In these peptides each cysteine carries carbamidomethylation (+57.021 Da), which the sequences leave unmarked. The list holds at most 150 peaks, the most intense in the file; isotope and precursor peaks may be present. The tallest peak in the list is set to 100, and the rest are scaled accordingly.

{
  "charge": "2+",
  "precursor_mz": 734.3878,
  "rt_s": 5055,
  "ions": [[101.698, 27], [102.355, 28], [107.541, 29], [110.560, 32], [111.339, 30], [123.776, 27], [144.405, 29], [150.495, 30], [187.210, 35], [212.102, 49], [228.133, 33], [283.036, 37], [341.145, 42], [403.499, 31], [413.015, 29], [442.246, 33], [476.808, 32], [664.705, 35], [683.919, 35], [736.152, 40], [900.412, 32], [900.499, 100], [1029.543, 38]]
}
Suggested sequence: LNPNEPVSLDELK
Confidence in the match: 0.90
Competing matches: n/a
Mods: none
Calculated mass: 1466.7617 Da
Backbone bonds with an ion: 3 of 12
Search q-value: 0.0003
Protein match: Acireductone dioxygenase (ADI1, A0A671VV66)
Protein positions: 21-33
Precursor neutral mass: 1466.761 Da
Order taken from the database: L1-N2, P3-N4, P6-K13
Interpreted peaks: 900.499 -> y8; 1029.543 -> y9; 228.133 -> b2; 442.246 -> y8-17(2+); 341.145 -> PNE internal

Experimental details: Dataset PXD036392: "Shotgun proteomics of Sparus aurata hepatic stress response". Sample species: Sparus aurata. Label-free shotgun proteomics of gilthead seabream liver to characterise the hepatic stress response. Three separate trials (overcrowding, repeated net handling with air exposure, and hypoxia) each compared a control group with a challenged group in triplicate tanks, with two fish sampled per tank. Proteins were subjected to digestion with trypsin. Acquired on Q Exactive.